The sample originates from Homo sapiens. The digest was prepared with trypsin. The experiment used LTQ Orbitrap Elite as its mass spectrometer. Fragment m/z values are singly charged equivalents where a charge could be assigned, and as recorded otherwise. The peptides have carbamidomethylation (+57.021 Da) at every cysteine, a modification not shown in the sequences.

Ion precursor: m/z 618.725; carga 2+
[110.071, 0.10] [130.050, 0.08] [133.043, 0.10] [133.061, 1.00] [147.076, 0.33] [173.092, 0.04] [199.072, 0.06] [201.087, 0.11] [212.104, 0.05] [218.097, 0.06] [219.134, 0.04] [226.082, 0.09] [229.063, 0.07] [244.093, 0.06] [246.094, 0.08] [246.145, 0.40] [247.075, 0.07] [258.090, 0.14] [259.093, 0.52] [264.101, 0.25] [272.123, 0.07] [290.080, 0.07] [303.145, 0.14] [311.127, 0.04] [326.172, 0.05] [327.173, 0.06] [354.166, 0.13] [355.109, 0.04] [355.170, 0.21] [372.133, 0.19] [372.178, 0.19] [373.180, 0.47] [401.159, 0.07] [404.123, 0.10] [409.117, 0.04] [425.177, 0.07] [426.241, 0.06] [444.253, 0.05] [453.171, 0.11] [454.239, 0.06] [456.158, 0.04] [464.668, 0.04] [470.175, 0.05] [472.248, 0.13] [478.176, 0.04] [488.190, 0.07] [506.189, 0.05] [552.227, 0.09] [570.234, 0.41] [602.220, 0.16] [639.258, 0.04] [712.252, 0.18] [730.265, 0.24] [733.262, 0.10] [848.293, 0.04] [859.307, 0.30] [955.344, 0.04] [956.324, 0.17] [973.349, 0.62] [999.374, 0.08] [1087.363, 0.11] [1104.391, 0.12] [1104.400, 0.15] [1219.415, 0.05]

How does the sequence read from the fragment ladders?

The precursor has m/z 618.725 and charge 2+, which gives a neutral mass of 1235.435 Da.

b series, read from the N-terminus, beginning at a proton (1.007):
b2 258.090: +257.083 = a gap (could be C(+57.02) + P, or E + Q, in either order)
b3 372.133: +114.043 = N
b5 570.234: +198.101 = a gap (could be P + T, in either order)
b6 730.265: +160.031 = C(+57.02)
b7 859.307: +129.042 = E
b8 973.349: +114.042 = N
b9 1104.391: +131.042 = M
What is left from the last b ion to MH+ less water: 114.04 = N

That gives <257.083>N<198.101>CENMN; these steps do not settle the rest.

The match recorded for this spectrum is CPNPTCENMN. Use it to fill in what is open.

257.083: C[+57.0215]P, 257.083 by calculation
198.101: PT, 198.100 by calculation
Peptide mass: 1235.437 Da (calculated).

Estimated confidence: almost certain
Annotated peaks:
133.043: a1
133.061: y1
212.104: int(PN)
226.082: int(EN-H2O)
244.093: int(EN)
247.075: y2-NH3
258.090: b2
264.101: y2
290.080: int(CE)
355.109: b3-NH3
372.133: b3
404.123: int(CEN)
552.227: b5-H2O
570.234: b5
602.220: int(PTCEN)
712.252: b6-H2O
730.265: b6
733.262: int(PTCENM)
848.293: y7-NH3
859.307: b7
955.344: b8-H2O
956.324: b8-NH3
973.349: b8
1087.363: b9-NH3
1104.391: b9